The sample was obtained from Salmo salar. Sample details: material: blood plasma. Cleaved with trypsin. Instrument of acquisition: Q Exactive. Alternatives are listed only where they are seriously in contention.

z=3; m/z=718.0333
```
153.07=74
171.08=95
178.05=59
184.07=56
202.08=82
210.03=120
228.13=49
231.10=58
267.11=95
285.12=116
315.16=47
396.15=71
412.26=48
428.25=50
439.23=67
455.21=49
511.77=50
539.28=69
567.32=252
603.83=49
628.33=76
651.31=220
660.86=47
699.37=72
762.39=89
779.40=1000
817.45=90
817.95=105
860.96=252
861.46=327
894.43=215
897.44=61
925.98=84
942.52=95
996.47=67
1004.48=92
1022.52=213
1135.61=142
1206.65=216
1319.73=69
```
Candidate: GGSTESSGGLLAIKDPDTYRK [0.99]
Modified residues: none; Formula: C91H150N26O34; Precursor mass error: -1.3 ppm; Cleavages seen: 10 of 20; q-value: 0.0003; Protein match: Complement component C8 alpha chain (c8a, A0A1S3LZ65); Protein's organism: Salmo salar; Observed mass: 2151.078 Da; Stretches of unproven order: G1-S3, T4-E5, S7-L10, P16-D17, T18-K21
Ion assignments: b3-H2O 184.07 | b3 202.08 | internal GGL 228.13 | internal TE 231.10 | b4-H2O 285.12 | internal SGGL 315.16 | internal AIKD 428.25 | y8++ 511.77 | y4 567.32 | y10++ 603.83 | y6 779.40 | y15++ 817.45 | y15++ isotope 817.95 | y16++ 860.96 | y16++ isotope 861.46 | y7 894.43 | y8 1022.52 | y9 1135.61 | y10 1206.65 | y11 1319.73